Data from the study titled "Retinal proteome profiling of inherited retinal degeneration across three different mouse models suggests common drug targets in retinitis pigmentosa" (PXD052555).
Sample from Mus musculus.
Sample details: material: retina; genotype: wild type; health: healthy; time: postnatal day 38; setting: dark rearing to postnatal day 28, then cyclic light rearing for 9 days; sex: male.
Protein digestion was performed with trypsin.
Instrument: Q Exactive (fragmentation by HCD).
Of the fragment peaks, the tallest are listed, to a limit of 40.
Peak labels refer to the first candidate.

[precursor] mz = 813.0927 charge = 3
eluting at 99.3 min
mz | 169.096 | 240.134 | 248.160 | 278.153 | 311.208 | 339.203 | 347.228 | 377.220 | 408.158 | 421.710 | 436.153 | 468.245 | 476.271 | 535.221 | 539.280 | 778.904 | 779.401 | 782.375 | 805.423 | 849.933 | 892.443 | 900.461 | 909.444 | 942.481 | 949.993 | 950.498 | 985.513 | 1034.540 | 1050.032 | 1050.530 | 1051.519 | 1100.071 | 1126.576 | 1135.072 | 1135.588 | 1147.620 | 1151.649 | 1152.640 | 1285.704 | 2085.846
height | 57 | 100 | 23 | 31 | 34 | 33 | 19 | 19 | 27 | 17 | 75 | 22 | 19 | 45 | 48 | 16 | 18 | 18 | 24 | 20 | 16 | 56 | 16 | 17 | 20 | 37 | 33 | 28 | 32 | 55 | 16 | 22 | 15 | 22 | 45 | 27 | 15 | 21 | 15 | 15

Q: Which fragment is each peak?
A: y2 +TK (248.160); y3 +V (347.228); y4 +E (476.271); y7 +LTD (805.423); y9 +QT (1034.540); y10 +I (1147.620); y14++ (778.904); y16++ +AA (849.933); y17++ +T (900.461); y18++ +V (949.993); y19++ +A (985.513); y20++ +E (1050.032); b2 +PA (169.096); b3 +A (240.134); b4 +V (339.203); b5 +E (468.245); b6 +A (539.280); y22-NH3++ (1126.576); a4 (311.208); y14++ isotope (779.401); y18++ isotope (950.498); y20++ isotope (1050.530)

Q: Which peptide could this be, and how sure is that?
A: PAAVEAVTAAGSQHIQTLTDEVTK [very strong]